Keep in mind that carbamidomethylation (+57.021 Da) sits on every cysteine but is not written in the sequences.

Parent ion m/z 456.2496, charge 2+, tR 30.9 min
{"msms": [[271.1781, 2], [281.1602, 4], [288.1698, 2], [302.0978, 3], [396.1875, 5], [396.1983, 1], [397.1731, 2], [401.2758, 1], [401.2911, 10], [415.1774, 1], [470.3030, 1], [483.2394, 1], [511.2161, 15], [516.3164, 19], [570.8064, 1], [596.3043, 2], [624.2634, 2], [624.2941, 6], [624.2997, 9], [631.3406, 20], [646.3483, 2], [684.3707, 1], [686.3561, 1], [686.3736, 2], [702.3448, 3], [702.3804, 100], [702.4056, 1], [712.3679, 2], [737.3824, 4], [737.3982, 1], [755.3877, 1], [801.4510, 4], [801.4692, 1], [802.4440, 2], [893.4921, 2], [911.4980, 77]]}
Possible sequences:
1) [Gln->pyro-Glu]-QVANDLLR | 0.99
Mods: cyclisation to pyroglutamate on the N-terminus
Chemical formula: C39H66N12O13
Monoisotopic mass: 910.4872 Da
Precursor error: -2.8 ppm
Precursor neutral mass: 910.485 Da
Order not fixed by the main ion series: Q1-N4
Peak identities: 401.2911 = y3; 516.3164 = y4; 396.1875 = b4; 511.2161 = b5; 624.2997 = b6; 737.3824 = b7; 271.1781 = y2-NH3; 684.3707 = y6-NH3; 596.3043 = a6; 911.4980 = parent

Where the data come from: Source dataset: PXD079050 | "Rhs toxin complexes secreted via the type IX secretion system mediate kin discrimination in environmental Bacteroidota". The sample analysed here came from Chryseobacterium nematophagum. Experimental condition: material: culture supernatant (secreted proteins); genotype: wild type; time: overnight culture; extract: TCA precipitation. Digest: trypsin. Data were collected on timsTOF HT.